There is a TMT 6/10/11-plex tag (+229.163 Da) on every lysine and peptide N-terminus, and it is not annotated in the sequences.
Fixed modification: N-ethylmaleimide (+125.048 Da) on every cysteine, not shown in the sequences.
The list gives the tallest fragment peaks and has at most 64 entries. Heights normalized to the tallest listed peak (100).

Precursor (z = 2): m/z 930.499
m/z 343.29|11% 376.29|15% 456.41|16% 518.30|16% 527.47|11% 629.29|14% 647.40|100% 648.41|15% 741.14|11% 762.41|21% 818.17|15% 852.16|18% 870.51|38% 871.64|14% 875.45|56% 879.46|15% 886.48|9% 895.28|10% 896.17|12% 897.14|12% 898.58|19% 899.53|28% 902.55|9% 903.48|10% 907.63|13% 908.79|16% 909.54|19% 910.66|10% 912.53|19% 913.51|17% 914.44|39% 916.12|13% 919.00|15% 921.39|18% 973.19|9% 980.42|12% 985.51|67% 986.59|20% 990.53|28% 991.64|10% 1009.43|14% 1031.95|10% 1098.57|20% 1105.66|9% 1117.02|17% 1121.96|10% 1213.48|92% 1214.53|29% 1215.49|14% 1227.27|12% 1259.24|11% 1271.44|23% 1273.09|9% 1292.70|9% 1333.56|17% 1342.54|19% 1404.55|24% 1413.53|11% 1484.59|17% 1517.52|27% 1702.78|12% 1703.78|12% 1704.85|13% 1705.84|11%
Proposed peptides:
  ILACDDLDEAAK (99%)
Monoisotopic mass: 1858.9752 Da
Matched intensity: 58%
Stretches of unproven order: none
Labelled peaks: 343.29 is b(1), 376.29 is y(1), 456.41 is b(2), 518.30 is y(3), 527.47 is b(3), 629.29 is y(4)-H2O, 647.40 is y(4), 648.41 is y(4) isotope, 762.41 is y(5), 870.51 is b(5), 871.64 is b(5) isotope, 875.45 is y(6), 921.39 is precursor-H2O 2+, 985.51 is b(6), 986.59 is b(6) isotope, 990.53 is y(7), 991.64 is y(7) isotope, 1098.57 is b(7), 1105.66 is y(8), 1213.48 is b(8), 1214.53 is b(8) isotope, 1333.56 is y(9), 1342.54 is b(9), 1404.55 is y(10), 1413.53 is b(10), 1484.59 is b(11), 1517.52 is y(11)

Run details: The sample was taken from Mus musculus. Protein digestion was performed with trypsin. Instrument = LTQ Orbitrap Velos; fragmentation = CID. Low-resolution MS/MS; allow 0.5 m/z on fragment masses.